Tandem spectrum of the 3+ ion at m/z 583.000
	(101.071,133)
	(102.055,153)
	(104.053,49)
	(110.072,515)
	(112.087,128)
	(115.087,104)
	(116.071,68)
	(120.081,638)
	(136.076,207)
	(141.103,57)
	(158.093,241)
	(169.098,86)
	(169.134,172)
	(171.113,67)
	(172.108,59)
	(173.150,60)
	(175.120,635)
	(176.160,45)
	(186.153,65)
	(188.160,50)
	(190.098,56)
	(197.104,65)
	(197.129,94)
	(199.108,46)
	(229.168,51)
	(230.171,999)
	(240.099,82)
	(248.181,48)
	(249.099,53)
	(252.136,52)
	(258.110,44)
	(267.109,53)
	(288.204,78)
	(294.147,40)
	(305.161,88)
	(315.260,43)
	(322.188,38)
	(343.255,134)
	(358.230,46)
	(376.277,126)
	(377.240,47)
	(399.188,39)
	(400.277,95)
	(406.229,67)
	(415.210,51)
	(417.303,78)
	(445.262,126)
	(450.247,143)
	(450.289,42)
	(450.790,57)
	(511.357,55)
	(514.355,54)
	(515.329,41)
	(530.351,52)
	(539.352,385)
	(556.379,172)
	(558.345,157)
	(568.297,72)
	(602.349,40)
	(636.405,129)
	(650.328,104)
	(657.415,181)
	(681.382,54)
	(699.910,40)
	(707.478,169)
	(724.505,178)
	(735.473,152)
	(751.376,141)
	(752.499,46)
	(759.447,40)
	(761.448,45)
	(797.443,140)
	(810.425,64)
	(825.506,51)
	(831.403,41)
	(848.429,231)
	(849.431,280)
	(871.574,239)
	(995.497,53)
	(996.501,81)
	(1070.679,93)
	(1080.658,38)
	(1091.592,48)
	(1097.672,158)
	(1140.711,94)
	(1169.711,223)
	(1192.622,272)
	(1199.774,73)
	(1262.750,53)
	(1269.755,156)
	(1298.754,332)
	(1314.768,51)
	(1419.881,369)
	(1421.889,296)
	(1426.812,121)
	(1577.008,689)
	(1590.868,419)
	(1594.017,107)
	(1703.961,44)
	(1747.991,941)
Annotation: imm Q = 101.071 | imm E = 102.055 | imm R-NH3 = 112.087 | imm F = 120.081 | y1-NH3 = 158.093 | y1 = 175.120 | cleaved tag = 230.171 | y2-NH3 = 305.161 | a1 = 315.260 | y2 = 322.188 | b1 = 343.255 | PTAE internal = 399.188 | b2 = 400.277 | y3 = 450.247 | b6^2 = 450.289 | b3-NH3 = 539.352 | b3 = 556.379 | b4-NH3 = 636.405 | y5 = 650.328 | a5 = 724.505 | b5-NH3 = 735.473 | y6 = 751.376 | b5 = 752.499 | y7-NH3 = 831.403 | y7 = 848.429 | y8 = 995.497 | b8 = 1097.672
Candidates:
1. (tmt)-LGRPVFPTAEQFR (0.99)
Modifications: a TMT 6/10/11-plex tag on the N-terminus
Elemental formula: C78[13C]4H128N21[15N]O20
Backbone bonds with an ion: 10 of 12
From protein: Alpha-L-iduronidase (IDUA, P35475)
Residues: 490-502
Protein's organism: Homo sapiens
Precursor neutral mass: 1745.978 Da

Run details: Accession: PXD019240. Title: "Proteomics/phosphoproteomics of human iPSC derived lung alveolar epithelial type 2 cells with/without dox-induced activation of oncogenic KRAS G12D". organism=Homo sapiens. Recorded for this sample: strain: iPSC line with NKX2-1 GFP and SFTPC tdTomato reporters; material: iPSC-derived alveolar epithelial type 2 cells; genotype: doxycycline-inducible KRAS G12D in AAVS1; extract: whole proteome; tmt mix: doxycycline vs vehicle. Peptides were produced with trypsin as the protease. The instrument in this experiment was Q Exactive HF-X. These are deconvoluted peaks, so an ion of higher charge, the precursor included, can appear at its 1+ m/z.